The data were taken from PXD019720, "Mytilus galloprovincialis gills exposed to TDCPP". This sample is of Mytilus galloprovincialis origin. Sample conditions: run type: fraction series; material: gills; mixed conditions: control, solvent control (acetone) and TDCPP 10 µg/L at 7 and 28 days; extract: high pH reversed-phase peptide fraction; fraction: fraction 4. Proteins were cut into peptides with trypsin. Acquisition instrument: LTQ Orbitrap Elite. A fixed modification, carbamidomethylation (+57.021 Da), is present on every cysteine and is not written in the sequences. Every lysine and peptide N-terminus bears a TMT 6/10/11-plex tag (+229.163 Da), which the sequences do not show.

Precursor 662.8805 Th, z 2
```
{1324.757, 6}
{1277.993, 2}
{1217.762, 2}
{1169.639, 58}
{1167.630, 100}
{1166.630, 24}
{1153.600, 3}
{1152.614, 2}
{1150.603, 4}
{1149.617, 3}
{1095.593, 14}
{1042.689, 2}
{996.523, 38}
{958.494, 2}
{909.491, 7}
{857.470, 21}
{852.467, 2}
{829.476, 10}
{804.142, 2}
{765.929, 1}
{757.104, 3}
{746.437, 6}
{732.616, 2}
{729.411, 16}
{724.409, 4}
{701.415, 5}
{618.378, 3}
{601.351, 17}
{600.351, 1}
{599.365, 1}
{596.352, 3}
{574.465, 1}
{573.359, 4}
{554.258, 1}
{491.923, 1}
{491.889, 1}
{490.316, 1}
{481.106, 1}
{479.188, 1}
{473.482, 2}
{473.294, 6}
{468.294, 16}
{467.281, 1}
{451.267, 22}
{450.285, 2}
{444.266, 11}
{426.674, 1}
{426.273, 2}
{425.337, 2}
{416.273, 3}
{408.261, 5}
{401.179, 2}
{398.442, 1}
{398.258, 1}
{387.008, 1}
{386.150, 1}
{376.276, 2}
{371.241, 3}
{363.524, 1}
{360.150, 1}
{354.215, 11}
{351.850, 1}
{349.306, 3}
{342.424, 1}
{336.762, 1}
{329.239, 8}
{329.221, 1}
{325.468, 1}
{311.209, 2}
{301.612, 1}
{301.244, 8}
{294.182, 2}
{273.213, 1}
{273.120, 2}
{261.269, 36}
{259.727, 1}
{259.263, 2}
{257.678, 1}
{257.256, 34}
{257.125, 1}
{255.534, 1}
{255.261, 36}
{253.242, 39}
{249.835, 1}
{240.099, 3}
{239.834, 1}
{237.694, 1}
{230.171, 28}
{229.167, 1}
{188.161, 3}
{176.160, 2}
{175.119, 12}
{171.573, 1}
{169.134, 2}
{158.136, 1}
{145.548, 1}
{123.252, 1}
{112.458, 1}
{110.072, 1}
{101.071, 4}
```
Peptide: VSGQQQPPVR
Estimated confidence: 0.99
Modified residues: only the fixed ones; Chemical formula: C54[13C]4H98N17[15N]O17; Matched intensity: 36%; Bonds covered: 8 of 9; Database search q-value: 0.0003; Protein match: LIM zinc-binding domain-containing protein (MGAL_10B092248A, A0A8B6FBW2); Residues: 247-256; Residues the ladder does not order: P8-V9
What each peak is:
175.119	y1
371.241	y3
468.294	y4
596.352	y5
724.409	y6
852.467	y7
909.491	y8
996.523	y9
329.239	b1
416.273	b2
473.294	b3
601.351	b4
729.411	b5
857.470	b6
354.215	y3-NH3
450.285	y4-H2O
451.267	y4-NH3
398.258	b2-H2O
301.244	a1
573.359	a4
701.415	a5
829.476	a6
1324.757	p
273.120	int. SGQ
294.182	int. PPV
401.179	int. SGQQ
101.071	Q immonium
230.171	intact tag